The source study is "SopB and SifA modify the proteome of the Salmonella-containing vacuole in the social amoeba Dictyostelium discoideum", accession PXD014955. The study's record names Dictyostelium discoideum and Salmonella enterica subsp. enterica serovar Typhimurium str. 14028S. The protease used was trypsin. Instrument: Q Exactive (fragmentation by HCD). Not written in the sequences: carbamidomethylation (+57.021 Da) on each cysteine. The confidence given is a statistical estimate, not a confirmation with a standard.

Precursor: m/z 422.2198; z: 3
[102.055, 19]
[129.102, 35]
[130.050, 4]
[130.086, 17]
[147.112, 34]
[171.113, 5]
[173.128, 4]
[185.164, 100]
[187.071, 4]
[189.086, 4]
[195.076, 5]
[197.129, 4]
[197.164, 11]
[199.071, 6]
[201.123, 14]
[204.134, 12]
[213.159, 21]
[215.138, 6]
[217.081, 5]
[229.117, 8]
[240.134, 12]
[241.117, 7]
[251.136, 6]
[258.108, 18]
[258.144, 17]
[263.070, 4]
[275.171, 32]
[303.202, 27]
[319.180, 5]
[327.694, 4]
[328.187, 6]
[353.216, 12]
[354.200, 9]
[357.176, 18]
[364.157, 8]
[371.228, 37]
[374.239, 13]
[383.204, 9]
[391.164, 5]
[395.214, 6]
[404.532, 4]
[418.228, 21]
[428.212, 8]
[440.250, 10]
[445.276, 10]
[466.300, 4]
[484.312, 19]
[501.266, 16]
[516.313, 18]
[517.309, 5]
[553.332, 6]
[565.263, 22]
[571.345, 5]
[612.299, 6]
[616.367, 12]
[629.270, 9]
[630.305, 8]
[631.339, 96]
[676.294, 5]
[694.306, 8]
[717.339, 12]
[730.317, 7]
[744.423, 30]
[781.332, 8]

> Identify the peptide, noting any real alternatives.
KELLSEM[Oxidation]DGVK
Probability correct: 99%

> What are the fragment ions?
m/z 147.11: y1 +K
m/z 303.20: y3 +GV
m/z 418.23: y4 +D
m/z 565.26: y5 +M[Oxidation]
m/z 694.31: y6 +E
m/z 781.33: y7 +S
m/z 258.14: b2 +KE
m/z 371.23: b3 +L
m/z 484.31: b4 +L
m/z 571.35: b5 +S
m/z 129.10: y1-H2O
m/z 130.09: y1-NH3
m/z 501.27: y5-CH4SO
m/z 630.31: y6-CH4SO
m/z 676.29: y6-H2O
m/z 717.34: y7-CH4SO
m/z 240.13: b2-H2O
m/z 241.12: b2-NH3
m/z 353.22: b3-H2O
m/z 354.20: b3-NH3
m/z 466.30: b4-H2O
m/z 553.33: b5-H2O
m/z 102.06: immonium E

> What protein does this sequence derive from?
Probable malate dehydrogenase 2, mitochondrial (mdhB, Q54D04, Dictyostelium discoideum), residues 334 to 344.